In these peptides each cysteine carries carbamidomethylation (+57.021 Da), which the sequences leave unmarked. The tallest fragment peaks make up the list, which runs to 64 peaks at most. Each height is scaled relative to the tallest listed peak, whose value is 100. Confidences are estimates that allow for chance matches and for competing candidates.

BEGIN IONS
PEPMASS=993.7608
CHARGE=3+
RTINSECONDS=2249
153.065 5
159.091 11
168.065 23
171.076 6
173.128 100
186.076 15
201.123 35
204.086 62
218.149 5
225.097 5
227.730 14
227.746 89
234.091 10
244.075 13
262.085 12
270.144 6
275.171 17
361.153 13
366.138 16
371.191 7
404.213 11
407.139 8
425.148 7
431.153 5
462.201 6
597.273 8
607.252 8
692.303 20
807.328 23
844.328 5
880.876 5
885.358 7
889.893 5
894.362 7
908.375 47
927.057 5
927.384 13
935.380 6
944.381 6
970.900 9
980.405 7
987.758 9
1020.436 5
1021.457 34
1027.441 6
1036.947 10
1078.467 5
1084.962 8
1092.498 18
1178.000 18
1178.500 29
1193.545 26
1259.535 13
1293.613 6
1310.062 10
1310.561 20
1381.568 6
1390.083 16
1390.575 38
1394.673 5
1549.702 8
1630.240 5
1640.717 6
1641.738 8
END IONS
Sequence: TVCTYWEDFHSCTVTALTDCQEGAK (prob. 99%)
Mods: only the fixed ones | Theoretical neutral mass: 2978.2521 Da | Explained intensity: 68% | Bond coverage: 17 of 24 | Precursor neutral mass: 2978.261 Da | Order not fixed by the main ion series: T1-V2, D8-H10, S11-T13, C20-Q21, A24-K25
Explained peaks:
imm(W)	159.091
a2+	173.128
b2+	201.123
y2+	218.149
HS internal	225.097
CT-CO internal	234.091
CT-H2O internal	244.075
CT internal	262.085
y3+	275.171
b3+	361.153
y4+	404.213
CTY-H2O internal	407.139
CTY internal	425.148
WED internal	431.153
b4+	462.201
y11++	597.273
b5-H2O+	607.252
y6+	692.303
y7+	807.328
b13++	844.328
y16-NH3++	880.876
y8+	908.375
y23+++	927.057
y23+++ isotope	927.384
b15-H2O++	935.380
b15++	944.381
b16-H2O++	970.900
precursor-H2O+++	987.758
y18++	1020.436
y9+	1021.457
b17-H2O++	1027.441
y19++	1084.962
y10+	1092.498
y20++	1178.000
y20++ isotope	1178.500
y11+	1193.545
y21++	1259.535
y22++	1310.062
y22++ isotope	1310.561
b23++	1381.568
y23++	1390.083
y23++ isotope	1390.575
y15+	1640.717

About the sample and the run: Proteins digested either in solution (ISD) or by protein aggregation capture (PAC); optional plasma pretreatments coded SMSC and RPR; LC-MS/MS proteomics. Protease used: trypsin. Fragmentation method: HCD.